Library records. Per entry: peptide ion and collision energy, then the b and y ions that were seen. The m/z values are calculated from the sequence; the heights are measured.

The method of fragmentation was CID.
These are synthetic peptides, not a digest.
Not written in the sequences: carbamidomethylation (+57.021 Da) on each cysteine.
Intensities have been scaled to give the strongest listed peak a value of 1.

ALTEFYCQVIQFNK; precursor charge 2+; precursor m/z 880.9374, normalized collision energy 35
261.156 : 0.08 y2
286.176 : 0.03 b3
408.224 : 0.50 y3
415.219 : 0.07 b4
438.751 : 0.02 y7(2+)
518.766 : 0.21 y8(2+)
536.283 : 1.00 y4
562.287 : 0.15 b5
600.298 : 0.05 y9(2+)
649.367 : 0.68 y5
673.832 : 0.06 y10(2+)
725.350 : 0.18 b6
738.353 : 0.19 y11(2+)
748.435 : 0.28 y6
788.877 : 0.29 y12(2+)
845.419 : 0.24 y13(2+)
1013.440 : 0.19 b8
1036.524 : 0.45 y8
1112.508 : 0.63 b9
1199.588 : 0.48 y9
1225.592 : 0.91 b10
1346.656 : 0.24 y10
1353.651 : 0.55 b11
1475.699 : 0.06 y11
1500.719 : 0.25 b12
1576.746 : 0.02 y12
1614.762 : 0.23 b13

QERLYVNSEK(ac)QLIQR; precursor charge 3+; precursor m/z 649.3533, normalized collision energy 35
303.178 : 0.44 y2
329.206 : 0.03 y5(2+)
395.216 : 0.03 b6(2+)
414.210 : 0.14 b3
416.262 : 0.69 y3
452.238 : 0.07 b7(2+)
478.780 : 0.05 y7(2+)
495.754 : 0.08 b8(2+)
522.296 : 0.20 y8(2+)
527.294 : 0.03 b4
529.346 : 0.36 y4
560.275 : 0.24 b9(2+)
579.317 : 0.14 y9(2+)
628.852 : 0.08 y10(2+)
657.404 : 0.46 y5
690.357 : 0.08 b5
709.357 : 0.37 b11(2+)
710.383 : 0.03 y11(2+)
765.899 : 1.00 b12(2+)
789.425 : 0.20 b6
822.441 : 0.69 b13(2+)
827.510 : 0.38 y6
844.976 : 0.02 y13(2+)
886.471 : 0.86 b14(2+)
903.468 : 0.20 b7
909.497 : 0.01 y14(2+)
956.552 : 0.10 y7
990.500 : 0.04 b8
1043.584 : 0.05 y8
1119.543 : 0.10 b9
1157.627 : 0.04 y9
1289.648 : 0.03 b10

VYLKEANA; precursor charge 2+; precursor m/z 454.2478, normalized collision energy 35
204.098 : 0.03 y2
263.139 : 0.47 b2
376.223 : 0.12 b3
404.178 : 0.03 y4
404.714 : 0.04 y7(2+)
409.724 : 0.19 b7(2+)
504.318 : 0.02 b4
532.273 : 0.18 y5
645.357 : 1.00 y6
704.398 : 0.06 b6
808.420 : 0.06 y7
818.441 : 0.02 b7